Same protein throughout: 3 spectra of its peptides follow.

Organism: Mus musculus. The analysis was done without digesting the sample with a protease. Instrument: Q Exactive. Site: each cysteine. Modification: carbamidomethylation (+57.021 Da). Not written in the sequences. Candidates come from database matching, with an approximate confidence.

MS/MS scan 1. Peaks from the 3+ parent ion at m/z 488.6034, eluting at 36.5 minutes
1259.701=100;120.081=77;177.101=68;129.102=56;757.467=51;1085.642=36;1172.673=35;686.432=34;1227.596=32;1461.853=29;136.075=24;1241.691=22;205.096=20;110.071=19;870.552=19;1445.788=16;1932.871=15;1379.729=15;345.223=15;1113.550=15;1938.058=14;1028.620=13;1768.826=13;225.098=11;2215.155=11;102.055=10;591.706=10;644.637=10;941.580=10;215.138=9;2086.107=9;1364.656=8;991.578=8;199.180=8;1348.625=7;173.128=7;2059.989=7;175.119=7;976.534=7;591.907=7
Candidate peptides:
1) GFSSGSAIAGGVKRVA | secure, 99%
Peak labels: {"120.081": "imm F", "177.101": "a2", "205.096": "b2", "345.223": "y3", "686.432": "y7", "757.467": "y8", "870.552": "y9", "941.580": "y10", "1028.620": "y11", "1085.642": "y12", "1172.673": "y13", "1241.691": "y14-H2O", "1259.701": "y14"}

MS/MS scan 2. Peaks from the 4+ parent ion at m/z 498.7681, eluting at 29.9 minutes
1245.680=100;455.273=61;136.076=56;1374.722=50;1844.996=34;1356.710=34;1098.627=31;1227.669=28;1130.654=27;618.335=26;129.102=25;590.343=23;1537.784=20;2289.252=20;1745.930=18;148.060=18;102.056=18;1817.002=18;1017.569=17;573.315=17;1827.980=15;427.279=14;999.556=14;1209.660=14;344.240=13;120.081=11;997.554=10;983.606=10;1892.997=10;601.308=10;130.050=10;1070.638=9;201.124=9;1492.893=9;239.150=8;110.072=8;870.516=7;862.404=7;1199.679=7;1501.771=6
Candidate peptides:
1) VRAQYEDIARKSKAEVE | secure, 99%
Peak labels: {"102.056": "imm E", "130.050": "y1-H2O", "136.076": "imm Y", "148.060": "y1", "239.150": "b2-NH3", "427.279": "a4", "455.273": "b4", "590.343": "a5", "601.308": "b5-NH3", "618.335": "b5", "862.404": "b7", "999.556": "y9-H2O", "1017.569": "y9", "1130.654": "y10", "1227.669": "y11-H2O", "1245.680": "y11", "1356.710": "y12-H2O", "1374.722": "y12", "1537.784": "y13", "1745.930": "b15", "1817.002": "a16", "1827.980": "b16-NH3", "1844.996": "b16", "1892.997": "y16"}

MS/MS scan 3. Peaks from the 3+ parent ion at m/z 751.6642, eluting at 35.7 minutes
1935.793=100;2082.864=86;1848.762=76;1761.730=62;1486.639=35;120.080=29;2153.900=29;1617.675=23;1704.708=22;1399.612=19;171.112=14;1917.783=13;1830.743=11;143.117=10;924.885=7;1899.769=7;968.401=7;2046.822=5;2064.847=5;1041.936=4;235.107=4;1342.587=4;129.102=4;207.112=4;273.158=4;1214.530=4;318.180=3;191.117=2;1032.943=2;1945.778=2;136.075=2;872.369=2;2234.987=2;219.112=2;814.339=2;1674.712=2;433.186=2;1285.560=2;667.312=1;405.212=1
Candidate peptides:
1) VAFSSGSMSGGAGRCSSGGFGSRS | secure, 99%
Peak labels: {"120.080": "imm F", "143.117": "a2", "171.112": "b2", "191.117": "internal-AF-CO", "207.112": "internal-FS-CO", "219.112": "internal-AF", "235.107": "internal-FS", "318.180": "b3", "405.212": "b4", "667.312": "y7", "872.369": "y19-H2O 2+", "924.885": "y20 2+", "968.401": "b11", "1041.936": "y22 2+", "1214.530": "y12", "1285.560": "y13", "1342.587": "y14", "1399.612": "y15", "1486.639": "y16", "1617.675": "y17", "1704.708": "y18", "1761.730": "y19", "1830.743": "b20-NH3", "1848.762": "y20", "1917.783": "y21-H2O", "1935.793": "y21", "2064.847": "y22-H2O", "2082.864": "y22", "2153.900": "y23"}

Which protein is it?
Keratin, type II cytoskeletal 4 (Krt4, P07744).

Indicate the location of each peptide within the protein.
GFSSGSAIAGGVKRVA (14-29), VAFSSGSMSGGAGRCSSGGFGSRS (28-51), VRAQYEDIARKSKAEVE (320-336).

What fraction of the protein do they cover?
Out of 525 residues, 55; that is 10%.